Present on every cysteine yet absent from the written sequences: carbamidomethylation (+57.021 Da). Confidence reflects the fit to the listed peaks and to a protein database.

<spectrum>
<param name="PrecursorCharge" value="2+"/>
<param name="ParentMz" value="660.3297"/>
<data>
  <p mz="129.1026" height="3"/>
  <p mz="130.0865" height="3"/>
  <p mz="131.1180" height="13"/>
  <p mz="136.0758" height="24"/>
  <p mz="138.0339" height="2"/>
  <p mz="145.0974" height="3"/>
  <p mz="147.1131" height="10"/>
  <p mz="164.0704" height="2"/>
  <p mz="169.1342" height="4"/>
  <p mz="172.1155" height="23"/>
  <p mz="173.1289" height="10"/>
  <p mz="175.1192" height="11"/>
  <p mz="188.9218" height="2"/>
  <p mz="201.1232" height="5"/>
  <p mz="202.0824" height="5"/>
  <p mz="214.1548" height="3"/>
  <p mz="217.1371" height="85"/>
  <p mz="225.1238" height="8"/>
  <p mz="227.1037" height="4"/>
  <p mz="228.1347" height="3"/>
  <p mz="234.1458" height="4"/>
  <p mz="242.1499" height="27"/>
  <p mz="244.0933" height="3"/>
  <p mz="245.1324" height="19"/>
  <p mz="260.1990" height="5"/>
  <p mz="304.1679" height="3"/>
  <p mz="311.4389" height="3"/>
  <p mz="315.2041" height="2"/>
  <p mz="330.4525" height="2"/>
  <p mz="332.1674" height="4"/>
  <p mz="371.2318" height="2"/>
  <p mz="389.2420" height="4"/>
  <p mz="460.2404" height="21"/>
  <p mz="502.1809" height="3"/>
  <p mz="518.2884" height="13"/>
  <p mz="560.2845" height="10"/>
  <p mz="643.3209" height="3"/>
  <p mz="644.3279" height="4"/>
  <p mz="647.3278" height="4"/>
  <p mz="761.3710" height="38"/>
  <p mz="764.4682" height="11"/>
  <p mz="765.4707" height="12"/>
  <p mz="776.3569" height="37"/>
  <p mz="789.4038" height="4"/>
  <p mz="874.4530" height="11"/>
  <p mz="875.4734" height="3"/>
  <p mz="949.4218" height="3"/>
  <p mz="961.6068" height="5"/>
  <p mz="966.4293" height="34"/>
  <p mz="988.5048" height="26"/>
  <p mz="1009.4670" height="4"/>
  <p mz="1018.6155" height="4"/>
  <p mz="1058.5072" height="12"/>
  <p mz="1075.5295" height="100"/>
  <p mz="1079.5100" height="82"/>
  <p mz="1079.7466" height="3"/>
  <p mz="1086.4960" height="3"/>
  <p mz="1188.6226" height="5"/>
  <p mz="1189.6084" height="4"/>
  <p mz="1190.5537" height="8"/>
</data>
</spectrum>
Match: MLSNINEEELK - confident, 99%
Precursor error: +0.7 ppm; Matched intensity: 49%; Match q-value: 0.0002; Neutral mass: 1318.645 Da
Annotation: 129.10 = y1-H2O | 130.09 = y1-NH3 | 147.11 = y1 | 173.13 = internal LS-CO | 201.12 = internal LS | 202.08 = internal SN | 217.14 = a2 | 228.13 = internal NI | 244.09 = internal NE | 245.13 = b2 | 260.20 = y2 | 304.17 = a3 | 332.17 = b3 | 371.23 = y3-H2O | 389.24 = y3 | 502.18 = internal NEEE | 518.29 = y4 | 647.33 = y5 | 761.37 = y6 | 874.45 = y7 | 988.50 = y8 | 1058.51 = y9-NH3 | 1075.53 = y9 | 1188.62 = y10

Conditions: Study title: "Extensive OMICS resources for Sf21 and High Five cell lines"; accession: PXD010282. Organisms in this study: Spodoptera frugiperda and Trichoplusia ni. Conditions of this sample: strain: High Five; material: cells; extract: tryptic peptides, high pH reversed-phase prefractionated; method: MaxQuant Andromeda peak list, HCD FTMS. The peptides result from digestion with trypsin. Where isotope peaks gave a fragment's charge, it was converted to its singly charged m/z.